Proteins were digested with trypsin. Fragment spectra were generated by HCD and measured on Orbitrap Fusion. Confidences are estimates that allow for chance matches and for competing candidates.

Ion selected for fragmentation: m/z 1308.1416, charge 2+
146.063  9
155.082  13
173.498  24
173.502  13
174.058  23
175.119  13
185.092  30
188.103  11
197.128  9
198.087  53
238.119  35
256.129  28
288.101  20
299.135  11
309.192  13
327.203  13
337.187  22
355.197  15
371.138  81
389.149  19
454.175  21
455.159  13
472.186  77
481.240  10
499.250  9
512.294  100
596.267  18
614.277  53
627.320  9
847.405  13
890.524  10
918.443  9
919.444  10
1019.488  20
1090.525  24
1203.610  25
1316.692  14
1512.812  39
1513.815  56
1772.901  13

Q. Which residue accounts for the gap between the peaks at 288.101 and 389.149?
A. Delta = 101.048; match: threonine (T) (residue mass 101.048).

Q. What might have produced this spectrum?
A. [Acetyl]-MNTTPGTVGSDPVILATAGYDHTVR
Match confidence: 99%

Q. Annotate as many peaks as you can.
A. 175.12 [y1+], 512.29 [y4+], 627.32 [y5+], 847.41 [y7+], 918.44 [y8+], 1019.49 [y9+], 1090.53 [y10+], 1203.61 [y11+], 1316.69 [y12+], 1512.81 [y14+], 174.06 [b1+], 288.10 [b2+], 389.15 [b3+], 371.14 [b3-H2O+], 472.19 [b4-H2O+], 146.06 [a1+], 155.08 [int PG], 197.13 [int PV], 238.12 [int TPG-H2O], 256.13 [int TPG], 355.20 [int PGTV], 499.25 [int PGTVGS], 919.44 [y8+ isotope], 1513.82 [y14+ isotope]

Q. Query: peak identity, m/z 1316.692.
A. m/z 1316.692, ion y12+, the last 12 residues (ILATAGYDHTVR), charge 1+.

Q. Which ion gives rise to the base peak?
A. Identity of m/z 512.294: y4+ - the last 4 residues (HTVR), charge 1+.

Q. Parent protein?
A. Target of rapamycin complex subunit LST8 (Mlst8, Q9Z2K5), residues 1 to 25 (not unique: other genes encoding it, 1).